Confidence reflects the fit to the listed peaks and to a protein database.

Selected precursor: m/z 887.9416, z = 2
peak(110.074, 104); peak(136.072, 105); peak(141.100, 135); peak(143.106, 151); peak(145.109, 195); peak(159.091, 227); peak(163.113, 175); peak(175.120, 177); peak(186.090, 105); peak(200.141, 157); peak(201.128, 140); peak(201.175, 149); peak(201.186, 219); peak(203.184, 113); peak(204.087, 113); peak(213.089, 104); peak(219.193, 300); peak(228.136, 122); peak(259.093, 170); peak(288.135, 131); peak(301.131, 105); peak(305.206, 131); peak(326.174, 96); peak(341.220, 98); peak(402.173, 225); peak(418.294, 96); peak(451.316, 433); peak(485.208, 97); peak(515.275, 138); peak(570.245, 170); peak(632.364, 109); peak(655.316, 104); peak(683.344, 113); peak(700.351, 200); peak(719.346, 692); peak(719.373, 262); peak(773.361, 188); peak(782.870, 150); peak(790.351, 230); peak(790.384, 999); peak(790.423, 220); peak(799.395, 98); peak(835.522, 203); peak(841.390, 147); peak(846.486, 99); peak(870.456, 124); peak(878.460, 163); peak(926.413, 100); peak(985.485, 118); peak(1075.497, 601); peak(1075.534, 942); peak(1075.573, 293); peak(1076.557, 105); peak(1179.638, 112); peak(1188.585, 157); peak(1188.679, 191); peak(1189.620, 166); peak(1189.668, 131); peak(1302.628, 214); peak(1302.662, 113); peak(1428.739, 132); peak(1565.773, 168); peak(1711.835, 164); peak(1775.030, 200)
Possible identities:
1. GQTWNLWVAPGTTMGR, 0.35
2. GQTWNIWVAPGTTMGR, 0.35
Leucine and isoleucine cannot be told apart here.
Neutral mass: 1773.869 Da
Marked peaks, taking the likeliest candidate: y8 at 790.384, y10 at 1075.534, y7 at 719.346, imm W at 159.091, b6 at 700.351, y8-NH3 at 773.361, y1 at 175.120, b8 at 985.485, y12 at 1302.662, b2 at 186.090

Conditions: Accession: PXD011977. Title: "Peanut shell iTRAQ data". The sample under study is from Arachis hypogaea. The sample: run type: fraction series; material: shell; extract: high-pH reversed-phase peptide fraction; itraq channels: mixed treatment conditions. Proteolysis was carried out with trypsin. The experiment used TripleTOF 5600 as its mass spectrometer.